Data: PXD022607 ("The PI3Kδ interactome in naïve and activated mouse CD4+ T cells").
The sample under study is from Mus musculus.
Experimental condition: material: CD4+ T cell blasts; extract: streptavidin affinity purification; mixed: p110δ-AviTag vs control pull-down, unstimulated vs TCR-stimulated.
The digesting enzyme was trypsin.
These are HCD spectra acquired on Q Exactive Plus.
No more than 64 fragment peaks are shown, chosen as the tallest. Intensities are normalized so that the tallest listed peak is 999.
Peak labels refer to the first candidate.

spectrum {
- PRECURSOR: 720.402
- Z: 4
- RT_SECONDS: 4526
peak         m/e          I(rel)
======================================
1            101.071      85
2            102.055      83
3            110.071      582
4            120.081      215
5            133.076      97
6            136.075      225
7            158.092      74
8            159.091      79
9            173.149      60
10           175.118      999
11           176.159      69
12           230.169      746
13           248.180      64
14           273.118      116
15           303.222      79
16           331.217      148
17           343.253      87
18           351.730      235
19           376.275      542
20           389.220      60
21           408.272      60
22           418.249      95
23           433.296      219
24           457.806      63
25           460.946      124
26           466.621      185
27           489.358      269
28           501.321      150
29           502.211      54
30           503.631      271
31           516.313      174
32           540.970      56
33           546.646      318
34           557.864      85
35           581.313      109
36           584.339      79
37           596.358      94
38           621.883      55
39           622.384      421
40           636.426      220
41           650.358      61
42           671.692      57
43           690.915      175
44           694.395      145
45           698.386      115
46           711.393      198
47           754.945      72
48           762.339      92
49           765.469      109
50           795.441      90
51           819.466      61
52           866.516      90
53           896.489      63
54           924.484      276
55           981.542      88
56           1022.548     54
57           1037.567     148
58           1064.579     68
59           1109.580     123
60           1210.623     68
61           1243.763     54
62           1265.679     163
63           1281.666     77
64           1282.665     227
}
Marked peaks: y1 +K[+229.1629] 376.275, y2 +L 489.358, y3 +F 636.426, y4 +E 765.469, y5 +T 866.516, y6 +D 981.542, b2²⁺ +[+229.1629]-K[+229.1629]D 351.730, b3²⁺ +L 408.272, b4²⁺ +V 457.806, b5²⁺ +S 501.321, b6²⁺ +I 557.864, b7 +E 1243.763, b7²⁺ 622.384, b8²⁺ +H 690.915, b8³⁺ 460.946, b9²⁺ +Q 754.945, b9³⁺ 503.631, b10²⁺ +E 819.466, b10³⁺ 546.646, b11³⁺ +L 584.339, b13³⁺ +M[+15.9949]D 671.692, y7-CH4SO 1064.579, Q immonium 101.071, E immonium 102.055, H immonium 110.071, F immonium 120.081, cleaved tag 230.169
ID: [+229.1629]-K[+229.1629]DLVSIEHQELM[+15.9949]DTEFLK[+229.1629] [very strong]
Backbone bonds with an ion: 16 of 17
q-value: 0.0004
Source protein: Interferon-induced very large GTPase 1 (Gvin1, Q80SU7)
Residues: 2233-2250
Protein's organism: Mus musculus
Precursor neutral mass: 2877.579 Da